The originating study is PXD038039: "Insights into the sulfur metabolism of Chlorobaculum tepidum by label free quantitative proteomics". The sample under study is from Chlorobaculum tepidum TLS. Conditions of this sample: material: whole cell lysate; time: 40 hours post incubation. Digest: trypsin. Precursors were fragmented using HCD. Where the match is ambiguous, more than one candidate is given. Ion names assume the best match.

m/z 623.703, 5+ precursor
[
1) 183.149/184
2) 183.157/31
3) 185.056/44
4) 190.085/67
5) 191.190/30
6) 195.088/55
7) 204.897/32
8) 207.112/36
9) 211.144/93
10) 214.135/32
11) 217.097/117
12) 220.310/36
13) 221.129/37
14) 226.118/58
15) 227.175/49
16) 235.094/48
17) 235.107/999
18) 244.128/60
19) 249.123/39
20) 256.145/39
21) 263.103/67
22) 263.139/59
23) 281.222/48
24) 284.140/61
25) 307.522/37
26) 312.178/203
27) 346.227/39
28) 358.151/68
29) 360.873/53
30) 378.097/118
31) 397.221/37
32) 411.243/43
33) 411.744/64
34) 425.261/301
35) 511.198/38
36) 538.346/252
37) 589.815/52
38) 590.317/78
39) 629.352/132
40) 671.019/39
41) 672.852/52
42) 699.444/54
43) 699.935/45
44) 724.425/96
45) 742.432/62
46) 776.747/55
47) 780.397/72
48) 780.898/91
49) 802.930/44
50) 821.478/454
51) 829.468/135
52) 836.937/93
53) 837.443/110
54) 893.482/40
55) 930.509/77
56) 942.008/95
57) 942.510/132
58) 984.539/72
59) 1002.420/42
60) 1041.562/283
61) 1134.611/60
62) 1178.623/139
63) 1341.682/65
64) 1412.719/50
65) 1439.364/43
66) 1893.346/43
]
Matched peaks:
235.107 a2
821.478 y6
425.261 y3
1041.562 y8
538.346 y4
312.178 y2
183.149 int(PI-CO)
1178.623 y9
942.510 y15 2+ M+1
378.097 int(DDM(ox))
837.443 y13 2+ M+1
724.425 y5
942.008 y15 2+
836.937 y13 2+
211.144 int(PI)
780.898 y12 2+ M+1
780.397 y12 2+
984.539 y7
358.151 int(YHG)
263.103 b2
1341.682 y10
284.140 int(PW)
244.128 int(DK)
776.747 y19 3+
195.088 int(HG)
589.815 y9 2+
1412.719 y11
227.175 int(II)
411.243 y6 2+
893.482 y14 2+
256.145 int(PW-CO)
249.123 int(FT)
221.129 int(FT-CO)
397.221 int(PWL)
Match: DFDDM(ox)FTTDKPIIFAYHGYPWLIHR - 99%
Matched intensity: 72%; Cleavages seen: 16 of 24; Protein match: Probable phosphoketolase (CT1524, Q8KCA0); Residues: 678-702; Protein's organism: Chlorobaculum tepidum; Stretches of unproven order: D1-F2, D3-F6, T7-K10, H24-R25